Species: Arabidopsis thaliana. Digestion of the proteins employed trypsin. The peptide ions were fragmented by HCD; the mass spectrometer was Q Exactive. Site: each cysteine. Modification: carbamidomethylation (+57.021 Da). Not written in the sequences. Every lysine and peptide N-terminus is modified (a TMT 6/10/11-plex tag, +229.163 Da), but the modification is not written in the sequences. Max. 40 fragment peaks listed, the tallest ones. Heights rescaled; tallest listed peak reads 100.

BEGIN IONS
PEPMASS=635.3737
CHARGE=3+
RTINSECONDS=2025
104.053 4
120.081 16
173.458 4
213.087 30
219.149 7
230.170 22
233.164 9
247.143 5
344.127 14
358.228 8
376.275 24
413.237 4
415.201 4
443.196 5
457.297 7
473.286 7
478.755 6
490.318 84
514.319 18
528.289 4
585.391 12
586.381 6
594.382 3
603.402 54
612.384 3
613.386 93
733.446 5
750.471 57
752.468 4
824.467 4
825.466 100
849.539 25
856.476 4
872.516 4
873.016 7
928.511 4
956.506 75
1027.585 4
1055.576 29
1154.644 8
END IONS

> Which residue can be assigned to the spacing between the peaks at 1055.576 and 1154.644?
For a gap of 99.068, the match is valine (V), with residue mass 99.068.

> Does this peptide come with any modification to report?
None.

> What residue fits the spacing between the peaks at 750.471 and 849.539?
Peak-to-peak difference 99.068; matches valine (V), residue mass 99.068.

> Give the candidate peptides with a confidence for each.
QVGVPDMVVFLNK
Certainty: confident, 99%

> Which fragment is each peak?
| m/z | ion |
|---|---|
| 104.053 | Imm-M |
| 120.081 | Imm-F |
| 213.087 | int. PD |
| 219.149 | int. VF-CO |
| 230.170 | whole tag |
| 247.143 | int. VF |
| 344.127 | int. PDM |
| 358.228 | b1 |
| 376.275 | y1 |
| 443.196 | int. VPDM |
| 457.297 | b2 |
| 490.318 | y2 |
| 514.319 | b3 |
| 585.391 | y3-H2O |
| 586.381 | y3-NH3 |
| 603.402 | y3 |
| 613.386 | b4 |
| 733.446 | y4-NH3 |
| 750.471 | y4 |
| 825.466 | b6 |
| 849.539 | y5 |
| 928.511 | a7 |
| 956.506 | b7 |
| 1027.585 | a8 |
| 1055.576 | b8 |
| 1154.644 | b9 |

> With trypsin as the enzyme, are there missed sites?
Count: 0.

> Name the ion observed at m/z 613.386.
Identity of m/z 613.386: b4 - the first 4 residues (QVGV), charge 1+.

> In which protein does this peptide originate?
Elongation factor Tu, chloroplastic (TUFA, P17745), residues 192 to 204; the same sequence is also encoded elsewhere (other genes: 2).

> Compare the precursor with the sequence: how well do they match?
The error is -0.7 ppm relative to the theoretical m/z of 635.3742.